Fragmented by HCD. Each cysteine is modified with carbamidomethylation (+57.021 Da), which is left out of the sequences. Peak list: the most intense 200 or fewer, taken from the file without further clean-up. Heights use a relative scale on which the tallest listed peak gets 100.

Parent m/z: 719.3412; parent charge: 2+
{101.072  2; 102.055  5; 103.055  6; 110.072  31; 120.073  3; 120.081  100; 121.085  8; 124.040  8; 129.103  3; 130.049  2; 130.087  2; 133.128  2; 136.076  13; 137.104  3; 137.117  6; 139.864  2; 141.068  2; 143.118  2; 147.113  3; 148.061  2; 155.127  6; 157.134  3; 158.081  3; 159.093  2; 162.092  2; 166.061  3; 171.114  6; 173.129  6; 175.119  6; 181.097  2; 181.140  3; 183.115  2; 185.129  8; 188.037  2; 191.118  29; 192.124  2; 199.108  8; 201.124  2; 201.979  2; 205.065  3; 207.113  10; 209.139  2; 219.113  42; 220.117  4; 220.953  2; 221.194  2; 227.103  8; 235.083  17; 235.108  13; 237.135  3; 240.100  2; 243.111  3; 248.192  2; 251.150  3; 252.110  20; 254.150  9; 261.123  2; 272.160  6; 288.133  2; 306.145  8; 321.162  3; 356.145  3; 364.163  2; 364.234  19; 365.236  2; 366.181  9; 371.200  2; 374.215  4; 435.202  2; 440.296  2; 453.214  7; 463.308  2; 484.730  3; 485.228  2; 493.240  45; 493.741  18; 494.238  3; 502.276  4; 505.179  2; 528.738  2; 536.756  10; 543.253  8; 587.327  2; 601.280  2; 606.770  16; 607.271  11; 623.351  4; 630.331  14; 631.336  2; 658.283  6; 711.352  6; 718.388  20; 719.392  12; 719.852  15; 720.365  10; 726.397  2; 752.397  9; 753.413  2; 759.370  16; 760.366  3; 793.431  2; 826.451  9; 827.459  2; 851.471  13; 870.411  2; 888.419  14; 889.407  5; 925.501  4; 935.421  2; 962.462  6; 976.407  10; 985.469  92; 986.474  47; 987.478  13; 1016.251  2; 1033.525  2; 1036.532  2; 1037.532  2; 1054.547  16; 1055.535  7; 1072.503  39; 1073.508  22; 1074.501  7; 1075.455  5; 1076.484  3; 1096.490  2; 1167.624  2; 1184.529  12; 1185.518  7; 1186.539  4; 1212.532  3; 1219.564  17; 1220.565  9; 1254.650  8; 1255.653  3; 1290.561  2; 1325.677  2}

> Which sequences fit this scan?
  FAFSPEEQQAQR - 0.99

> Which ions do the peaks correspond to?
101.072 Q immonium, 102.055 E immonium, 120.081 F immonium, 121.085 F immonium iso1, 175.119 y1, 191.118 a2, 199.108 int. PE-CO, 207.113 int. FS-CO, 219.113 b2, 220.117 b2 iso1, 227.103 int. PE, 235.108 int. FS, 288.133 int. AFS-H2O, 306.145 int. AFS, 356.145 int. PEE, 366.181 b3, 374.215 y3, 435.202 b4-H2O, 453.214 b4, 484.730 y8-NH3(2+), 485.228 y8-NH3(2+) iso1, 493.240 y8(2+), 493.741 y8(2+) iso1, 494.238 y8(2+) iso2, 502.276 y4, 536.756 y9(2+), 601.280 y10-H2O(2+), 630.331 y5, 631.336 y5 iso1, 759.370 y6, 870.411 y7-H2O, 888.419 y7, 985.469 y8, 986.474 y8 iso1, 987.478 y8 iso2, 1072.503 y9, 1073.508 y9 iso1, 1219.564 y10, 1220.565 y10 iso1

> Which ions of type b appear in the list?
b2, b3 and b4.